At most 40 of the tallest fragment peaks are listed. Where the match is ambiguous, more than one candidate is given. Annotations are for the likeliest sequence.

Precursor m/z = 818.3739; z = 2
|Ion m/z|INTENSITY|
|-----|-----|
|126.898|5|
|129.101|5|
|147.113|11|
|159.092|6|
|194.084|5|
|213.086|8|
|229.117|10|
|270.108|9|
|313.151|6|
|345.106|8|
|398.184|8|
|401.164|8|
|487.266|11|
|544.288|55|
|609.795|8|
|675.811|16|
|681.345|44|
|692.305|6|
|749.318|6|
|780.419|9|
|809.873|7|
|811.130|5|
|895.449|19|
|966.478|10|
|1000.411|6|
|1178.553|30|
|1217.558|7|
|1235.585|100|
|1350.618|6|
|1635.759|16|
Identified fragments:
| m/z | ion |
|---|---|
| 1235.585 | y12 |
| 544.288 | y5 |
| 681.345 | y6 |
| 1178.553 | y11 |
| 895.449 | y8 |
| 675.811 | y13 2+ |
| 147.113 | y1 |
| 487.266 | y4 |
| 229.117 | DI internal |
| 966.478 | y9 |
| 780.419 | y7 |
| 270.108 | DGP internal |
| 213.086 | PD internal |
| 401.164 | b4 |
| 398.184 | GPGW internal |
| 1217.558 | y12-H2O |
| 809.873 | precursor-NH3 2+ |
| 1350.618 | y13 |
| 159.092 | immonium W |
| 129.101 | y1-H2O |
Potential peptides:
* GDIDGPDADVHGPGWK | secure, 99%
Modifications: none; Error: +0.5 ppm; Matched intensity: 84%; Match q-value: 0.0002

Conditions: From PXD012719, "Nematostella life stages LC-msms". The material is from Nematostella vectensis. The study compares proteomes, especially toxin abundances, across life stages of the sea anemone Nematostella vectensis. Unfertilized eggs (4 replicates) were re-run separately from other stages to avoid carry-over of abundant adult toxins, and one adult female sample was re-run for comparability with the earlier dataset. The peptides come from proteins digested with trypsin. The experiment used Q Exactive as its mass spectrometer. Multiply charged fragments may be listed at their singly charged m/z, since the data were charge-deconvoluted.